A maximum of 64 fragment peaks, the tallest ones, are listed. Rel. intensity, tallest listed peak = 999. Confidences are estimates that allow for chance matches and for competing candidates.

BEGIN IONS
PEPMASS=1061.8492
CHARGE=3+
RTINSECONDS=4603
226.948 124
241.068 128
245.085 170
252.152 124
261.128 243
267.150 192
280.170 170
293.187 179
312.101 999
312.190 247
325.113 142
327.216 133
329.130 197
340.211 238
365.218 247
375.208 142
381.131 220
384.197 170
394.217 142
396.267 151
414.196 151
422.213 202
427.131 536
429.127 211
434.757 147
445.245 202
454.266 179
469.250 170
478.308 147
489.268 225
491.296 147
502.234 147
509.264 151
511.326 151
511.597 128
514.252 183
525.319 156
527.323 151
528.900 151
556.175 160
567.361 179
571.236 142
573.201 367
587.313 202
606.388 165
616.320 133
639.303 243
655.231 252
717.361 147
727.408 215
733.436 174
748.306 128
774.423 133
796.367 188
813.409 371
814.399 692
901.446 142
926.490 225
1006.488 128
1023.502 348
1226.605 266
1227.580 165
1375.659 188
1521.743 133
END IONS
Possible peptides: {"C(pyrocam)PADEPLAIM(ox)KPEIVFFGENLPEQFHR": "40%"}
Observed mass: 3182.526 Da
Ions assigned: b(2)+ 241.07 | b(3)+ 312.10 | internal VFF 394.22 | b(4)+ 427.13 | internal M(ox)KPE 502.23 | b(5)+ 556.18 | y(4)+ 587.31 | b(7)-H2O+ 748.31 | y(6)-NH3+ 796.37 | y(6)+ 813.41 | y(7)+ 926.49 | y(8)-NH3+ 1023.50 | y(10)+ 1226.61

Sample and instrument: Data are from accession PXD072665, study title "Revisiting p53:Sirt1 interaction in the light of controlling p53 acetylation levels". Species of origin: Homo sapiens. The sample: material: recombinant Sirt1; treatment: DSBU cross-linking; extract: AspN and trypsin digest. The proteins underwent trypsin digestion.